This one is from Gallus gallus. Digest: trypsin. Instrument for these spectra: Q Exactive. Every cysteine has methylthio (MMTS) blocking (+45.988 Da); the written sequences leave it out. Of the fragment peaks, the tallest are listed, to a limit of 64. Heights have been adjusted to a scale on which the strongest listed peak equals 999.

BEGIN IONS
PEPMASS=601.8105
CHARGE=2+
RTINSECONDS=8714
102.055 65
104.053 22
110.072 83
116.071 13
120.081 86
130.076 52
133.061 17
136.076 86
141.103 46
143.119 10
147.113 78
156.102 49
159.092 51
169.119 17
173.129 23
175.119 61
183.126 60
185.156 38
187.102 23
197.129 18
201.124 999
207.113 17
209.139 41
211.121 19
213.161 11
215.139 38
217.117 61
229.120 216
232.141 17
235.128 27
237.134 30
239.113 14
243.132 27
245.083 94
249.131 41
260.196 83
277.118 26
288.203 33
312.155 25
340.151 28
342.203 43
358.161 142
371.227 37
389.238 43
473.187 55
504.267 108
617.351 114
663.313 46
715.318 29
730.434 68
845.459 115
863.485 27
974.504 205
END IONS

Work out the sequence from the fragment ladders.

The neutral mass is 1201.606 Da for the 2+ precursor at m/z 601.8105.

y-ion series, C-terminus onward, starting at 19.018 (water plus a proton):
y1 147.113: +128.095 = K
y2 260.196: +113.083 = L/I
y3 389.238: +129.042 = E
y4 504.267: +115.029 = D
y5 617.351: +113.084 = L/I
y6 730.434: +113.083 = L/I
y7 845.459: +115.025 = D
y8 974.504: +129.045 = E
What is left from the last y ion to MH+: 228.11 = maybe D + L/I, or E + V, or M + P; order not shown

Starting from a proton (1.007), the b series reads from the N-terminus:
b2 229.120: +228.113 = maybe D + L/I, or E + V, or M + P; order not shown
b3 358.161: +129.041 = E
b4 473.187: +115.026 = D

The steps fix (228.113 Da)EDLLDELK, where a mass stands for residues that they leave open. L = Leu or Ile.

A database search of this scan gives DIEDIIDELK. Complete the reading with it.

228.113 Da is DI, whose residues add up to 228.111.
Peptide mass: 1201.608 Da (calculated).

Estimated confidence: secure, 99%
Peaks accounted for:
| m/z | ion |
|---|---|
| 102.055 | imm(E) |
| 147.113 | y1 |
| 201.124 | a2 |
| 215.139 | internal-IE-CO |
| 229.120 | b2 |
| 243.132 | internal-IE |
| 260.196 | y2 |
| 340.151 | b3-H2O |
| 342.203 | internal-DII |
| 358.161 | b3 |
| 371.227 | y3-H2O |
| 389.238 | y3 |
| 473.187 | b4 |
| 504.267 | y4 |
| 617.351 | y5 |
| 730.434 | y6 |
| 845.459 | y7 |
| 974.504 | y8 |